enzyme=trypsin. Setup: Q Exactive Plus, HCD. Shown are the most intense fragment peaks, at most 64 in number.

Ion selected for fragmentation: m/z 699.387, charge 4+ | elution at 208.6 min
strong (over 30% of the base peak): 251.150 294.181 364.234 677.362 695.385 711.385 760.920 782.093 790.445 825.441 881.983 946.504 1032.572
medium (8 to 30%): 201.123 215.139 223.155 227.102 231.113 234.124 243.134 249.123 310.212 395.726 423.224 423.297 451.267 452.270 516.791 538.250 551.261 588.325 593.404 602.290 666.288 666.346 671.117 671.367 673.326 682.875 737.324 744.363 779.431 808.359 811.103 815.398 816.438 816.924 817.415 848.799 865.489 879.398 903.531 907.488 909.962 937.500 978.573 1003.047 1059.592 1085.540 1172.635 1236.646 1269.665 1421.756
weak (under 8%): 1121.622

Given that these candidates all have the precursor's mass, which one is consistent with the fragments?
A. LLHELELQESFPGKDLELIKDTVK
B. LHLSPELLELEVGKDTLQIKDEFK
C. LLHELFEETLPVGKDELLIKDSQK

Option B.

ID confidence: 0.99
Labelled peaks:
m/z 201.12: int(LS)
m/z 215.14: int(TL)
m/z 223.16: a2
m/z 227.10: int(PE)
m/z 243.13: int(EL)
m/z 251.15: b2
m/z 294.18: y2
m/z 364.23: b3
m/z 395.73: b7^2
m/z 423.22: y3
m/z 451.27: b4
m/z 452.27: b8^2
m/z 516.79: b9^2
m/z 538.25: y4
m/z 588.33: y15^3
m/z 666.35: y5
m/z 671.12: y23^4
m/z 671.37: y23^4 iso1
m/z 677.36: b6
m/z 682.88: y11^2
m/z 711.39: y12^2
m/z 760.92: y13^2
m/z 779.43: y6
m/z 782.09: y20^3
m/z 790.45: b7
m/z 811.10: y21^3
m/z 816.44: y14-H2O^2
m/z 816.92: y14-NH3^2
m/z 825.44: y14^2
m/z 848.80: y22^3
m/z 881.98: y15^2
m/z 903.53: b8
m/z 907.49: y7
m/z 937.50: y16-H2O^2
m/z 946.50: y16^2
m/z 1003.05: y17^2
m/z 1032.57: b9
m/z 1059.59: y18^2
m/z 1121.62: y9
m/z 1172.64: y20^2
m/z 1236.65: y10
m/z 1421.76: y12
Another precursor seems to contribute: EFSVNLLHYLAAADSAM[Oxidation]AR, charge 3, m/z 699.01; its peaks: y5 551.26, y6 666.29, y7 737.32, y8 808.36, y9 879.40